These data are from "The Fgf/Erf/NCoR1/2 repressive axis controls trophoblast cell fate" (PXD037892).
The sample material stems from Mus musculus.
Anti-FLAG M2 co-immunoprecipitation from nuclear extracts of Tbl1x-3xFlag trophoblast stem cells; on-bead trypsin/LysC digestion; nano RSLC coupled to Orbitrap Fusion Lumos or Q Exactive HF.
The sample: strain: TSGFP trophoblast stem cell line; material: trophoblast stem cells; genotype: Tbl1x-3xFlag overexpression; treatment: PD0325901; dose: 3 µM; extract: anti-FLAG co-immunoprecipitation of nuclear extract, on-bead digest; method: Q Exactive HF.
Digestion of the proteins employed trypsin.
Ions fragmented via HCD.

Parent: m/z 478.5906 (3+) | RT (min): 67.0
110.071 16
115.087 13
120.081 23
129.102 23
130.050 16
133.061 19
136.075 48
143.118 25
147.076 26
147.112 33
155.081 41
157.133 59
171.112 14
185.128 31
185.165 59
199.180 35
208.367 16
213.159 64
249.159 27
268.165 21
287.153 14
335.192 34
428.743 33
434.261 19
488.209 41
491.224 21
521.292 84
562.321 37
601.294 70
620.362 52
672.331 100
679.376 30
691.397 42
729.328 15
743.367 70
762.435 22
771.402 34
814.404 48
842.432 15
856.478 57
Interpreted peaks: 147.112 y1, 335.192 y3, 434.261 y4, 521.292 y5, 620.362 y6, 691.397 y7, 762.435 y8, 488.209 b4, 601.294 b5, 672.331 b6, 743.367 b7, 814.404 b8, 129.102 y1-H2O, 143.118 int AV-CO, 157.133 int LA-CO, 171.112 int AV, 185.128 int LA
Top candidate: SREDLAAAVSVSTK
Estimated confidence: high, 99%
PTMs: none; Error: -1.5 ppm; Matched intensity: 53%; Bond coverage: 9 of 13; Protein: Tight junction protein 2 (Tjp2, Q9Z0U1); Taxon: Mus musculus; Measured neutral mass: 1432.750 Da